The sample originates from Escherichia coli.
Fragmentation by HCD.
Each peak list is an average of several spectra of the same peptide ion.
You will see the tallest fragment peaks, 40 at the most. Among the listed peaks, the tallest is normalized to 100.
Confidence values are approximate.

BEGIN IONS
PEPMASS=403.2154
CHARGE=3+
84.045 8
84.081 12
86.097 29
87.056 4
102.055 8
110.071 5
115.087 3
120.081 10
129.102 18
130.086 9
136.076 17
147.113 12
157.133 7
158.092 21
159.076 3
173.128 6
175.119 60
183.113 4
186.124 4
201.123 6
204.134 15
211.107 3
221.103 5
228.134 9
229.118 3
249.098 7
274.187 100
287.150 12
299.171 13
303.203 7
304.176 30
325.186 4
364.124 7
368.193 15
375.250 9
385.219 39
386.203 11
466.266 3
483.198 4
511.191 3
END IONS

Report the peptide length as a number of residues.
11 residues long.

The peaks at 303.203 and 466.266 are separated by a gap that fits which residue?
Gap: 163.063 | Match: tyrosine (Y) | Residue mass: 163.063

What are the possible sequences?
LNAIESNYVGK, probability 99%

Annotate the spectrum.
imm. L/I at 86.097, y_1-H2O+ at 129.102, imm. Y at 136.076, y_2+ at 204.134, b_3+ at 299.171, y_1+ at 147.113, imm. K-NH3 at 84.081, y_1-NH3+ at 130.086, b_2+ at 228.134, imm. E-H2O at 84.045, imm. E at 102.055, y_3+ at 303.203, imm. N at 87.056, y_2-H2O+ at 186.124, b_2-NH3+ at 211.107, y_4+ at 466.266

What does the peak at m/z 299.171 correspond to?
For m/z 299.171, the assignment is b_3+: the first 3 residues (LNA), charge 1+.